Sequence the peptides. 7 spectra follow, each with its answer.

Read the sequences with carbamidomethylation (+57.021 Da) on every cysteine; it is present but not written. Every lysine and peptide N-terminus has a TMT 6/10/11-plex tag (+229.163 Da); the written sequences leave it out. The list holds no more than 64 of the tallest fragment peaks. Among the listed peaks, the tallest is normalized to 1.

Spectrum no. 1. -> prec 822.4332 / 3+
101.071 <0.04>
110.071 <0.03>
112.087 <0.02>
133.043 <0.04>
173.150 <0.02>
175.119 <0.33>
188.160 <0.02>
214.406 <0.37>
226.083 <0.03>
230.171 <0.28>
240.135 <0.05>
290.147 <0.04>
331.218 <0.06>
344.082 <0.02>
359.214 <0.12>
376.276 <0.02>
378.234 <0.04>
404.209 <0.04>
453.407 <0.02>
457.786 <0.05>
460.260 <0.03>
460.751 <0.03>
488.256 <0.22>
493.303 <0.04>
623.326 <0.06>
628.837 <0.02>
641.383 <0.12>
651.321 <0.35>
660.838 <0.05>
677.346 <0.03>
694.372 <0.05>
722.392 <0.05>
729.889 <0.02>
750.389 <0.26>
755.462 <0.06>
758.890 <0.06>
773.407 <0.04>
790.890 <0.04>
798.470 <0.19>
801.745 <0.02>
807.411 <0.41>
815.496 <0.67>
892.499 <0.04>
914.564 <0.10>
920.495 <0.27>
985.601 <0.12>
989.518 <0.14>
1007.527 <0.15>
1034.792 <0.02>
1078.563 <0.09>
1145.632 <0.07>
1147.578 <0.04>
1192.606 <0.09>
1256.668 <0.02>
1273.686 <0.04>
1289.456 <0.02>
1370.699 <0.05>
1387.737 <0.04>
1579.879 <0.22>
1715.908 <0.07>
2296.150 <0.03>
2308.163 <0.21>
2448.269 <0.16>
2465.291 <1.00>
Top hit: EEAPTDLRVFELNSDSGK
Est. probability: 90%
Other candidates: -
Modified residues: only the fixed ones
Marked peaks:
m/z 112.087: R-NH3 immonium
m/z 230.171: cleaved tag
m/z 331.218: a1
m/z 359.214: b1
m/z 376.276: y1
m/z 460.260: a2
m/z 488.256: b2
m/z 694.372: b10²⁺
m/z 722.392: y5
m/z 750.389: b11-NH3²⁺
m/z 758.890: b11²⁺
m/z 989.518: y16²⁺
m/z 1078.563: y8
m/z 1370.699: b10-NH3
m/z 1387.737: b10
m/z 2465.291: precursor

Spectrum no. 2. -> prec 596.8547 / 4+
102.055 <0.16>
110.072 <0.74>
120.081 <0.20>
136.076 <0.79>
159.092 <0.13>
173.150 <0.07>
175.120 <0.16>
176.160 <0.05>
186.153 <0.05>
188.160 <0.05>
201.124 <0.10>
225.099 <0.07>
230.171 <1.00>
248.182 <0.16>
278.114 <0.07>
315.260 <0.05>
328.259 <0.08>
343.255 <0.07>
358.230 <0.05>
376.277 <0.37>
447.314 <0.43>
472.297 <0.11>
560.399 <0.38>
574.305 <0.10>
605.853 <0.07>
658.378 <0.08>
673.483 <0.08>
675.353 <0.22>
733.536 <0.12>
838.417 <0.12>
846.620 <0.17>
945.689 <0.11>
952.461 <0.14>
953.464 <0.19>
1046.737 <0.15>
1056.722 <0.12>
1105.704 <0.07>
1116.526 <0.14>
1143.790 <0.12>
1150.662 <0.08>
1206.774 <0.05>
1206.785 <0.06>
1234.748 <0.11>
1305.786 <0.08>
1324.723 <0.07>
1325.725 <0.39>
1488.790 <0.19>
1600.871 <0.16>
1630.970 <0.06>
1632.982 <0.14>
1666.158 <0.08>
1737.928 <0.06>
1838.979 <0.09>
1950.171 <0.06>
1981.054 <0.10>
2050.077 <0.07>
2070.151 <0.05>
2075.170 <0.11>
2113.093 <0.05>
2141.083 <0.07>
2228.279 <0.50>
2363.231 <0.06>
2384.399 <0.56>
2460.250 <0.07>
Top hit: LKIYEEAWTKYPR
Est. probability: 99%
Other candidates: -
Modified residues: only the fixed ones
Marked peaks:
m/z 102.055: E immonium
m/z 136.076: Y immonium
m/z 159.092: W immonium
m/z 175.120: y1
m/z 230.171: cleaved tag
m/z 315.260: a1
m/z 343.255: b1
m/z 1105.704: b5
m/z 1150.662: y7
m/z 1234.748: b6
m/z 1305.786: b7
m/z 1950.171: b10
m/z 2384.399: precursor

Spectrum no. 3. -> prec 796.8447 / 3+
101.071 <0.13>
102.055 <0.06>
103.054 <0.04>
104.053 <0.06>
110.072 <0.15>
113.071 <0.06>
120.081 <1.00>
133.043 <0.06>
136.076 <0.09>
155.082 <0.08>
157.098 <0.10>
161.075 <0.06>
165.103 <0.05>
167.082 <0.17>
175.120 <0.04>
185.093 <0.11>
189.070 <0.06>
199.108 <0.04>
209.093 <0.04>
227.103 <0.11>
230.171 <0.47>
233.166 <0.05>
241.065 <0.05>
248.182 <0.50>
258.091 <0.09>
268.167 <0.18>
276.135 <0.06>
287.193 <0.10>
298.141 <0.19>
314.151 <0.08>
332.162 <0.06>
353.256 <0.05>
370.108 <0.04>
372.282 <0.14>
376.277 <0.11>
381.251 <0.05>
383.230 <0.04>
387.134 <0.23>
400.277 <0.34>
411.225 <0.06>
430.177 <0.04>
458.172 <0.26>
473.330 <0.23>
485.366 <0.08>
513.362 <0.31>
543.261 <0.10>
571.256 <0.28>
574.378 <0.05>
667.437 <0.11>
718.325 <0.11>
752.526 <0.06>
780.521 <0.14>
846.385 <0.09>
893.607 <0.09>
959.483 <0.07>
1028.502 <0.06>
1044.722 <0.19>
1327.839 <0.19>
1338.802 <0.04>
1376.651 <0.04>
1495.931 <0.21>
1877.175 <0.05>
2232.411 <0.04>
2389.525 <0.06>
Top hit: GLLPGLLPAPADKLTPK
Est. probability: 99%
Other candidates: -
Modified residues: only the fixed ones
Marked peaks:
m/z 230.171: cleaved tag
m/z 268.167: int LPG
m/z 287.193: b1
m/z 372.282: a2
m/z 376.277: y1
m/z 381.251: int LLPG
m/z 400.277: b2
m/z 473.330: y2
m/z 485.366: a3
m/z 513.362: b3
m/z 574.378: y3
m/z 667.437: b5
m/z 752.526: a6
m/z 780.521: b6
m/z 893.607: b7
m/z 1044.722: y5
m/z 1327.839: y8
m/z 1495.931: y10

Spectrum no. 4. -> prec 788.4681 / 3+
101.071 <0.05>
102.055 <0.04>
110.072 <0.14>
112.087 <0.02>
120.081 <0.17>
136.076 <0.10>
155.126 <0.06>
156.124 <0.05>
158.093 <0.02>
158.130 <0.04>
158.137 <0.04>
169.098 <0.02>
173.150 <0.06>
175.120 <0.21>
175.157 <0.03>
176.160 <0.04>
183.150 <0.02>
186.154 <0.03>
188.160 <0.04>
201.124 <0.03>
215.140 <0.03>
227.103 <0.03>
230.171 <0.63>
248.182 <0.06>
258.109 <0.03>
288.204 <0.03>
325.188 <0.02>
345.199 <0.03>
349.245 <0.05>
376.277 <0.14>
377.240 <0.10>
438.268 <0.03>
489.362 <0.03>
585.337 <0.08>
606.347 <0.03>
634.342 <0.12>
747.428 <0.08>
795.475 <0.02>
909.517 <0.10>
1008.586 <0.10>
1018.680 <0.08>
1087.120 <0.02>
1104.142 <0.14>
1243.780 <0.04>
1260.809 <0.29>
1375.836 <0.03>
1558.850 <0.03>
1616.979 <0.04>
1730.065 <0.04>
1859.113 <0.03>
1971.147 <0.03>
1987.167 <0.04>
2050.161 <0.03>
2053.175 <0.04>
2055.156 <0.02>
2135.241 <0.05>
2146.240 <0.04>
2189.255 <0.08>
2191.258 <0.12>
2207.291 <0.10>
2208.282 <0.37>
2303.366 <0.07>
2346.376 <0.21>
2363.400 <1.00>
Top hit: FQELLQDLEKKER
Est. probability: 99%
Other candidates: -
Modified residues: only the fixed ones
Marked peaks:
m/z 101.071: Q immonium
m/z 102.055: E immonium
m/z 112.087: R-NH3 immonium
m/z 120.081: F immonium
m/z 158.093: y1-NH3
m/z 175.120: y1
m/z 230.171: cleaved tag
m/z 349.245: a1
m/z 377.240: b1
m/z 606.347: a3
m/z 634.342: b3
m/z 747.428: b4
m/z 1018.680: y4
m/z 1243.780: y6-NH3
m/z 1260.809: y6
m/z 1375.836: y7
m/z 1616.979: y9
m/z 1730.065: y10
m/z 1859.113: y11
m/z 1987.167: y12
m/z 2363.400: precursor

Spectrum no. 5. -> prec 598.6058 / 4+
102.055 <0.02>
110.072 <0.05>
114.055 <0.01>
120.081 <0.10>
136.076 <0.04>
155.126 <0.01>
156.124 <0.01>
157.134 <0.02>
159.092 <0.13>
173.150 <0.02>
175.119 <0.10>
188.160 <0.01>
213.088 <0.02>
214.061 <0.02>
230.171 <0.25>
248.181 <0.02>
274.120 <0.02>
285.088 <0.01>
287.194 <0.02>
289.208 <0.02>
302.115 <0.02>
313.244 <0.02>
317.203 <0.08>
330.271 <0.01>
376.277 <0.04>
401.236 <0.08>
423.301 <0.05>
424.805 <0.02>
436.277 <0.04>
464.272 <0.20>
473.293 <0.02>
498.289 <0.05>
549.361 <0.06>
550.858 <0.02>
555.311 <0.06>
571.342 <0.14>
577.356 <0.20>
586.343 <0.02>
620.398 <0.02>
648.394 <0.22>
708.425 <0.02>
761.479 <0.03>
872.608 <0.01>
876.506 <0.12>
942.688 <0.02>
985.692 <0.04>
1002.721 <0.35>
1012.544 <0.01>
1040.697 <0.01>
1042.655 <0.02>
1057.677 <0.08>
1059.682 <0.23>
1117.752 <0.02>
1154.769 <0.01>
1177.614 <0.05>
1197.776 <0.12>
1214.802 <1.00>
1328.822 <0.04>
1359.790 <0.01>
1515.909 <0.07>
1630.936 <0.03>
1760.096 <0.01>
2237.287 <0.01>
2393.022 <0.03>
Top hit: SFLALDWDPDLKKR
Est. probability: 99%
Other candidates: -
Modified residues: only the fixed ones
Marked peaks:
m/z 120.081: F immonium
m/z 159.092: W immonium
m/z 175.119: y1
m/z 213.088: int DP
m/z 230.171: cleaved tag
m/z 274.120: int DW-CO
m/z 289.208: a1
m/z 302.115: int DW
m/z 317.203: b1
m/z 436.277: a2
m/z 464.272: b2
m/z 549.361: a3
m/z 577.356: b3
m/z 620.398: a4
m/z 648.394: b4
m/z 761.479: b5
m/z 872.608: y3-NH3
m/z 876.506: b6
m/z 985.692: y4-NH3
m/z 1002.721: y4
m/z 1040.697: int PDLKK
m/z 1117.752: y5
m/z 1177.614: b8
m/z 1197.776: y6-NH3
m/z 1214.802: y6
m/z 1515.909: y8
m/z 1630.936: y9

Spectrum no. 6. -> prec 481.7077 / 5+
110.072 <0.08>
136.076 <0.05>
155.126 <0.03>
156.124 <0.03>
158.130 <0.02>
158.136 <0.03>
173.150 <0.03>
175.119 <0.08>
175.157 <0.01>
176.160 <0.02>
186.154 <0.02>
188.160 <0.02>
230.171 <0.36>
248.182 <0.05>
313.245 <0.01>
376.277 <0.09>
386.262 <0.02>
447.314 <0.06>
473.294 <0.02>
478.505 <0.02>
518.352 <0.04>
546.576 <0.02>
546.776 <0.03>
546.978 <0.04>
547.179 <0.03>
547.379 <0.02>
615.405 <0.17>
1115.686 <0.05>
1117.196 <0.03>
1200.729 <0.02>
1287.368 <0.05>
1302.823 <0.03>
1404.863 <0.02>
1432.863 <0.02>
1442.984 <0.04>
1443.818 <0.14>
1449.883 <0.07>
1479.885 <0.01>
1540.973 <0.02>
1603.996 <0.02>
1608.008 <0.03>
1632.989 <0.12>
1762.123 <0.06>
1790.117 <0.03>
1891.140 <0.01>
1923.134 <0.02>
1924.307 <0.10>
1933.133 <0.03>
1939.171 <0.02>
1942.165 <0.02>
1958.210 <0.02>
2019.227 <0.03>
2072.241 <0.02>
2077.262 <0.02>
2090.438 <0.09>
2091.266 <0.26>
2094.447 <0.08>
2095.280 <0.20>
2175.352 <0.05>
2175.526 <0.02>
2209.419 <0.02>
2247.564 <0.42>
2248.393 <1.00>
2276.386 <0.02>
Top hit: NKKENMKPAAK
Est. probability: 90%
Other candidates: -
Modified residues: only the fixed ones
Marked peaks:
m/z 230.171: cleaved tag
m/z 376.277: y1
m/z 447.314: y2
m/z 518.352: y3
m/z 615.405: y4
m/z 1200.729: y7-NH3
m/z 1404.863: a6
m/z 1432.863: b6
m/z 1762.123: a7
m/z 1790.117: b7
m/z 1958.210: b9

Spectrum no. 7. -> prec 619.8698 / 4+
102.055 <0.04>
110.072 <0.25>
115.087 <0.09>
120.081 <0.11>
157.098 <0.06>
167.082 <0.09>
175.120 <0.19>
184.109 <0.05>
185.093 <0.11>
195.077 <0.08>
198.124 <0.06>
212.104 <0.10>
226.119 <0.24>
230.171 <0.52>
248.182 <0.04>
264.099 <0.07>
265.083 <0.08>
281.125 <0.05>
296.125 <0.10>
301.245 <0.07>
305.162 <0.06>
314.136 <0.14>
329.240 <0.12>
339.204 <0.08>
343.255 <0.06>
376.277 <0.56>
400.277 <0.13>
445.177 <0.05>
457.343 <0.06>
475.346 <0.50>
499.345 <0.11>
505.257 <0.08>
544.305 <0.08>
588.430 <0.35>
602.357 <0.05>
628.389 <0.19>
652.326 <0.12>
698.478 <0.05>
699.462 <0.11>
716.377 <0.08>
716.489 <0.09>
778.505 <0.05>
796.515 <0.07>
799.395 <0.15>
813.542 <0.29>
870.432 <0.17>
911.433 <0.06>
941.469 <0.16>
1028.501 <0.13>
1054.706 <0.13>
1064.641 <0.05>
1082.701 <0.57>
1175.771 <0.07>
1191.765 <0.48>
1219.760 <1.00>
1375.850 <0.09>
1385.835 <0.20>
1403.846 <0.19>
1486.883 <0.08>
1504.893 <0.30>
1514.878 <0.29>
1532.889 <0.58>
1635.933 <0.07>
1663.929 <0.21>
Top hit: VAVEPKHPSEMPQLVK
Est. probability: 99%
Other candidates: -
Modified residues: only the fixed ones
Marked peaks:
m/z 102.055: E immonium
m/z 110.072: H immonium
m/z 157.098: int PS-CO
m/z 167.082: int PS-H2O
m/z 185.093: int PS
m/z 198.124: int PQ-CO
m/z 226.119: int PQ
m/z 230.171: cleaved tag
m/z 296.125: int PSE-H2O
m/z 301.245: a1
m/z 314.136: int PSE
m/z 329.240: b1
m/z 339.204: int PQL
m/z 376.277: y1
m/z 400.277: b2
m/z 445.177: int PSEM
m/z 475.346: y2
m/z 499.345: b3
m/z 588.430: y3
m/z 628.389: b4
m/z 698.478: y4-H2O
m/z 699.462: y4-NH3
m/z 716.489: y4
m/z 796.515: y5-NH3
m/z 813.542: y5
m/z 1054.706: a6
m/z 1082.701: b6
m/z 1191.765: a7
m/z 1219.760: b7
m/z 1375.850: a9
m/z 1385.835: b9-H2O
m/z 1403.846: b9
m/z 1504.893: a10
m/z 1514.878: b10-H2O
m/z 1532.889: b10
m/z 1635.933: a11
m/z 1663.929: b11

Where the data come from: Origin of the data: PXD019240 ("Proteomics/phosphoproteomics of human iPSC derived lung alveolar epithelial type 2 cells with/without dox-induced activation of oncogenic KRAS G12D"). The biological material was derived from Homo sapiens. Cleavage enzyme: trypsin. Data acquired on Q Exactive HF-X. Fragments with a clear isotope pattern were recalculated as singly charged ions.